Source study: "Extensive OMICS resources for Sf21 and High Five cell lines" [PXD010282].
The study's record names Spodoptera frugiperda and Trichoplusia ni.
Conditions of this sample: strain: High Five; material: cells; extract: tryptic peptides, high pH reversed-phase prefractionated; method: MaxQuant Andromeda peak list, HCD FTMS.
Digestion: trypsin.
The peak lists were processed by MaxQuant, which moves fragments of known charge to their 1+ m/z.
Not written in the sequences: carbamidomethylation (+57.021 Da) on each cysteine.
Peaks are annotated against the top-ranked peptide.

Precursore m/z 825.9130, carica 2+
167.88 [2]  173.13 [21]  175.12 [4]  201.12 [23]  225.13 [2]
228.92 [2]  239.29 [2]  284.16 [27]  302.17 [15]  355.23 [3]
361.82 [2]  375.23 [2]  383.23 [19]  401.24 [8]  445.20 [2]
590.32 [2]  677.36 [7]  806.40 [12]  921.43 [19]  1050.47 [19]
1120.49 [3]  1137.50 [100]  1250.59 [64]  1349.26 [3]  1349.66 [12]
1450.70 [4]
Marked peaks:
173.13	a2
175.12	y1
201.12	b2
284.16	b3-H2O
302.17	b3
375.23	y3
383.23	b4-H2O
401.24	b4
590.32	y5
677.36	y6
806.40	y7
921.43	y8
1050.47	y9
1120.49	y10-NH3
1137.50	y10
1250.59	y11
1349.66	y12
1450.70	y13
Matches:
* SITVISEDESSQSLR [very strong, 99%]
Modifications: none
Molecular formula: C67H115N19O29
Precursor mass error: +0.4 ppm
Matched intensity: 95%
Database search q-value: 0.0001
Protein match: Nesprin-1-like isoform X1 (LOC113497210, A0A7E5VVT2)
Precursor neutral mass: 1649.811 Da
Stretches of unproven order: S1-I2, S11-Q12, S13-L14